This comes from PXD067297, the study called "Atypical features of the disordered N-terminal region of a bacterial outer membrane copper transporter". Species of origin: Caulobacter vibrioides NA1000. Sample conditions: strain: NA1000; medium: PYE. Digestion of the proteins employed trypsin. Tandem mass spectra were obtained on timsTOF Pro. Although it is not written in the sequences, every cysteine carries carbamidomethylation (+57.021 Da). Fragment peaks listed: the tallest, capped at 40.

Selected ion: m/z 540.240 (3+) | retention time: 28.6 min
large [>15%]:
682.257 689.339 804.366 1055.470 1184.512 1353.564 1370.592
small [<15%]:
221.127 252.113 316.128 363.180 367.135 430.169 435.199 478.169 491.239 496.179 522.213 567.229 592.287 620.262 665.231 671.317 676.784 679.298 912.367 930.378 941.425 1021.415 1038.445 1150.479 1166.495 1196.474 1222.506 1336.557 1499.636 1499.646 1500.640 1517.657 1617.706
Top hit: TFWENHDPTQGMR, 99%
Intensity explained: 84%
Backbone bonds with an ion: 10 of 12
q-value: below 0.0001
Protein match: Peptide methionine sulfoxide reductase MsrA 1 (msrA1, Q9A9I6)
Residues: 116-128
Organism: Caulobacter vibrioides
Stretches of unproven order: G11-R13
Marked peaks: 221.127 -> a2; 316.128 -> internal WE; 363.180 -> y3; 367.135 -> internal NHD; 430.169 -> internal WEN; 435.199 -> b3; 491.239 -> y4; 496.179 -> internal ENHD; 567.229 -> internal WENH; 592.287 -> y5; 620.262 -> b10-NH3++; 689.339 -> y6; 804.366 -> y7; 912.367 -> b7-H2O; 930.378 -> b7; 941.425 -> y8; 1038.445 -> y9-NH3; 1055.470 -> y9; 1166.495 -> y10-H2O; 1184.512 -> y10; 1353.564 -> y11-NH3; 1370.592 -> y11; 1499.646 -> y12-H2O; 1500.640 -> y12-NH3; 1517.657 -> y12